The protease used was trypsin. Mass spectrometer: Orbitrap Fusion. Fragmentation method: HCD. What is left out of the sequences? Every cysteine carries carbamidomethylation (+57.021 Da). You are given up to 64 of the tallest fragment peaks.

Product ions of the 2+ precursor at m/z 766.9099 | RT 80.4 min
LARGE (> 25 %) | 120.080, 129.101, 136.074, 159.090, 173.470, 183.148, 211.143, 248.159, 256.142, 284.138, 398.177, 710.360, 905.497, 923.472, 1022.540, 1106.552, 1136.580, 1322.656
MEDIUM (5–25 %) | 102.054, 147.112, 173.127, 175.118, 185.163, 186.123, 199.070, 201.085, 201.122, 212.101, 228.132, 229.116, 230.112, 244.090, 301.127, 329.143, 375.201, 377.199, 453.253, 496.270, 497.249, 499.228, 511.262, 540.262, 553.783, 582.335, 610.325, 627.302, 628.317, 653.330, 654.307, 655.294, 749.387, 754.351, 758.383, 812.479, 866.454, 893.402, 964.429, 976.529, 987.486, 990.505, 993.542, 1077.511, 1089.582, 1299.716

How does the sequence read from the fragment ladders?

With m/z 766.9099 and charge 2+, the precursor has a neutral mass of 1531.805 Da.

Start at 19.018 (water plus a proton) and follow the y series from the C-terminus:
y1 147.112: +128.094 = K
y2 248.159: +101.047 = T
y3 377.199: +129.040 = E
y4 540.262: +163.063 = Y
y5 654.307: +114.045 = N
y7 866.454: +212.147 = possibly L/I + V (order not shown)
y8 923.472: +57.018 = G
y9 1022.540: +99.068 = V
y10 1136.580: +114.040 = N
y11 1322.656: +186.076 = W
Delta mass, final y ion to intact peptide (MH+): 210.16 = possibly L/I + P (order not shown)

b series from the N-terminal end, starting value H+ (1.007):
b2 211.143: +210.136 = possibly L/I + P (order not shown)
b4 511.262: +300.119 = possibly H + Y, or N + W (order not shown)
b5 610.325: +99.063 = V
b 993.542: +383.217 = residues not identified by this step

Partial sequence: {210.136}WNVG{212.147}NYETK.

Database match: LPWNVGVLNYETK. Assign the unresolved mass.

LP accounts for the 210.136 gap (calc. 210.137).
VL accounts for the 212.147 gap (calc. 212.152).
Its calculated mass is 1531.803 Da, and the precursor gives 1531.805.

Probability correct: 0.99
What each peak is:
147.112: y1 +K
248.159: y2 +T
377.199: y3 +E
540.262: y4 +Y
654.307: y5 +N
866.454: y7 +VL
923.472: y8 +G
1022.540: y9 +V
1136.580: y10 +N
1322.656: y11 +W
710.360: y12 2+ +P
211.143: b2 +LP
511.262: b4 +WN
610.325: b5 +V
993.542: b9
129.101: y1-H2O
653.330: y11-NH3 2+
749.387: b7-NH3
976.529: b9-NH3
183.148: a2
582.335: a5
758.383: parent-NH3 2+
228.132: internal-LN
256.142: internal-PW-CO
284.138: internal-PW
301.127: internal-WN
398.177: internal-PWN
497.249: internal-PWNV
102.054: imm E
136.074: imm Y
159.090: imm W